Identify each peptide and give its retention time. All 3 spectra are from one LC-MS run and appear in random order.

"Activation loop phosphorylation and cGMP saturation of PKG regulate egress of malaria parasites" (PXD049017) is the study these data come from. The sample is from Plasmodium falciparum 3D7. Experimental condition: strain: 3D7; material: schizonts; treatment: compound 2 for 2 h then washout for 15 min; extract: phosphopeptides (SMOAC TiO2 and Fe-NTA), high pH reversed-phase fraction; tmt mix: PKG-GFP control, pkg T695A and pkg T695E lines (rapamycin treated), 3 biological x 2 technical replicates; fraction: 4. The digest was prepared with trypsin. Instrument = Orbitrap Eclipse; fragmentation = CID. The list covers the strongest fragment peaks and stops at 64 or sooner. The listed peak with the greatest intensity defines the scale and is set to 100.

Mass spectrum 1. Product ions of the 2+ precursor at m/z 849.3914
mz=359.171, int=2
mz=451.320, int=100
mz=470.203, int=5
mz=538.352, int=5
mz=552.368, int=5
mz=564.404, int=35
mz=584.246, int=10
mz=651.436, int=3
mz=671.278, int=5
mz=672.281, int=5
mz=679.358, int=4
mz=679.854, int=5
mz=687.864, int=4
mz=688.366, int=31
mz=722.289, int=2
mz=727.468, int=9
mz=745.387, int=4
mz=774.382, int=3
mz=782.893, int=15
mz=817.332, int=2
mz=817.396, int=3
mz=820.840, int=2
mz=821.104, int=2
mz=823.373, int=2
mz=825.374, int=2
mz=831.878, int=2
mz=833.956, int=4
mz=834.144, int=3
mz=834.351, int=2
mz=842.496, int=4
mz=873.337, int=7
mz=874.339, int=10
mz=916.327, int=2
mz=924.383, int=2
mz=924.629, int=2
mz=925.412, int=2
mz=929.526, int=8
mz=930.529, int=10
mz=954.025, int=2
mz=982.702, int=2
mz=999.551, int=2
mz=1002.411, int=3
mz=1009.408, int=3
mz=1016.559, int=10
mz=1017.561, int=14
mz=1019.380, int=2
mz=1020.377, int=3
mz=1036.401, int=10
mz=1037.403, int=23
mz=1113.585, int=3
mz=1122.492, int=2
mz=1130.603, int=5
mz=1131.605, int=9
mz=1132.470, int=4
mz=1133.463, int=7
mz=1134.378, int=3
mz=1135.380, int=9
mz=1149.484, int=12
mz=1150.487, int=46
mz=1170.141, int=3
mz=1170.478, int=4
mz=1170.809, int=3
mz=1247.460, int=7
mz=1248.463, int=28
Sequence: [Acetyl]-S[Phospho]NPFNSSDYIK[TMTpro]
Confidence in the match: 0.99
Peak assignments:
* 451.32 = y1
* 564.40 = y2
* 727.47 = y3
* 842.50 = y4
* 929.53 = y5
* 1016.56 = y6
* 1130.60 = y7
* 687.86 = y9^2+
* 1134.38 = b9
* 1247.46 = b10
* 1113.59 = y7-NH3
* 679.36 = y9-NH3^2+
* 470.20 = b4-H3PO4
* 584.25 = b5-H3PO4
* 671.28 = b6-H3PO4
* 873.34 = b8-H3PO4
* 1036.40 = b9-H3PO4
* 1149.48 = b10-H3PO4
* 359.17 = internal NPF
* 679.85 = y9-NH3^2+ M+1
Elution time: 119.0 minutes

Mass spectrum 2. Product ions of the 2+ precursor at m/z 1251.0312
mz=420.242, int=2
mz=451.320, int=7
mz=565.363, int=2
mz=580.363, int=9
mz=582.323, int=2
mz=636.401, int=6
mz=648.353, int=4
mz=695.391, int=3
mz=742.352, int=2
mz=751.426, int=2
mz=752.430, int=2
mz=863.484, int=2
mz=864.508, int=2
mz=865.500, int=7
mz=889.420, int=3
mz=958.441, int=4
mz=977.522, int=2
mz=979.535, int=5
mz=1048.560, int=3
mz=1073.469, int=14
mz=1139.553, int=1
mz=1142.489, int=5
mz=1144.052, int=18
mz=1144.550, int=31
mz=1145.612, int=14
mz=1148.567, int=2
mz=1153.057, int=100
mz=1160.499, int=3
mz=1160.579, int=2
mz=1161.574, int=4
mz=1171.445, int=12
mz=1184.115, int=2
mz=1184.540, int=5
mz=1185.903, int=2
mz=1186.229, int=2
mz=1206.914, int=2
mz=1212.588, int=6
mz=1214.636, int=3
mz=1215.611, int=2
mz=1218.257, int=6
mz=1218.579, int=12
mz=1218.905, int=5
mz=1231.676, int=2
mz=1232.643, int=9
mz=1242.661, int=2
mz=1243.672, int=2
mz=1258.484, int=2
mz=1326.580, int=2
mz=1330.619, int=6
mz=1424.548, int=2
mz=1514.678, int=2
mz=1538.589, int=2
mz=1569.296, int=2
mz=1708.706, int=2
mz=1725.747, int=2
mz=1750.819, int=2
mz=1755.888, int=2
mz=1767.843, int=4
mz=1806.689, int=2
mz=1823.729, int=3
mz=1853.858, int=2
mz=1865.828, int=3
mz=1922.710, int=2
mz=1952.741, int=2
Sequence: [TMTpro]-NYC[Carbamidomethyl]FS[Phospho]DSPS[Phospho]NGIDEK[TMTpro]
Confidence in the match: 0.99
Peak assignments:
* 451.32 = y1
* 580.36 = y2
* 695.39 = y3
* 865.50 = y5
* 979.54 = y6
* 1330.62 = y9
* 582.32 = b2
* 742.35 = b3
* 889.42 = b4
* 1171.45 = b6
* 1258.48 = b7
* 1806.69 = b12
* 1048.56 = y7-H3PO4
* 1145.61 = y8-H3PO4
* 1232.64 = y9-H3PO4
* 1514.68 = y11-H3PO4
* 958.44 = b5-H3PO4
* 1073.47 = b6-H3PO4
* 1160.50 = b7-H3PO4
* 1424.55 = b9-H3PO4
* 1538.59 = b10-H3PO4
* 1708.71 = b12-H3PO4
* 1823.73 = b13-H3PO4
Elution time: 98.7 minutes

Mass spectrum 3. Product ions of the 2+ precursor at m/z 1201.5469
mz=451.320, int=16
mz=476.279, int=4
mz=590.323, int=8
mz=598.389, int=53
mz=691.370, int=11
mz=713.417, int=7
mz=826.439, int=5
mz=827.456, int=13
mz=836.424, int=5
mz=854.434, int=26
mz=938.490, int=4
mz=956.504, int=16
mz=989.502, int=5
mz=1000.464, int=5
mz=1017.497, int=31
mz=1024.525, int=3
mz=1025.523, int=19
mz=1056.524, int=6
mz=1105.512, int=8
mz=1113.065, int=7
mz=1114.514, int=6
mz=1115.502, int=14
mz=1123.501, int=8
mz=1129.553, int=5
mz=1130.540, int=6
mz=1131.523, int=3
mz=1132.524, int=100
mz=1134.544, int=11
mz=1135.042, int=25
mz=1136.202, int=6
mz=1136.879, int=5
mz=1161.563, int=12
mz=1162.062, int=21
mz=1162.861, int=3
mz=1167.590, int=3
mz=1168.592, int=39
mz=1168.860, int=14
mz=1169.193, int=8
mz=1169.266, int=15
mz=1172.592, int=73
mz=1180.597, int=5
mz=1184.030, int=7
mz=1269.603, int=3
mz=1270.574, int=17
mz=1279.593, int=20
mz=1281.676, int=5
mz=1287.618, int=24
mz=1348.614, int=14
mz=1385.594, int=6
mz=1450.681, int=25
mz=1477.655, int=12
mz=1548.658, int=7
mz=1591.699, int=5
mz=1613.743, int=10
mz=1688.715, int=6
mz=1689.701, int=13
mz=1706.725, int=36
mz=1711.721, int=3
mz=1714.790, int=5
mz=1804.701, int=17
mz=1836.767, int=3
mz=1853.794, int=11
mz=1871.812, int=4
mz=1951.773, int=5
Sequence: [TMTpro]-GNNTYYDFS[Phospho]ENDFK[TMTpro]
Confidence in the match: 0.99
Peak assignments:
* 451.32 = y1
* 598.39 = y2
* 713.42 = y3
* 827.46 = y4
* 956.50 = y5
* 1123.50 = y6
* 1270.57 = y7
* 1385.59 = y8
* 1548.66 = y9
* 1711.72 = y10
* 476.28 = b2
* 590.32 = b3
* 691.37 = b4
* 854.43 = b5
* 1017.50 = b6
* 1132.52 = b7
* 1279.59 = b8
* 1804.70 = b12
* 1951.77 = b13
* 938.49 = y5-H2O
* 1025.52 = y6-H3PO4
* 1172.59 = y7-H3PO4
* 1287.62 = y8-H3PO4
* 1450.68 = y9-H3PO4
* 1613.74 = y10-H3PO4
* 1714.79 = y11-H3PO4
* 836.42 = b5-H2O
* 1000.46 = b6-NH3
* 1114.51 = b7-H2O
* 1115.50 = b7-NH3
* 1348.61 = b9-H3PO4
* 1477.66 = b10-H3PO4
* 1591.70 = b11-H3PO4
* 1706.73 = b12-H3PO4
* 1853.79 = b13-H3PO4
* 826.44 = a5
* 989.50 = a6
Elution time: 101.9 minutes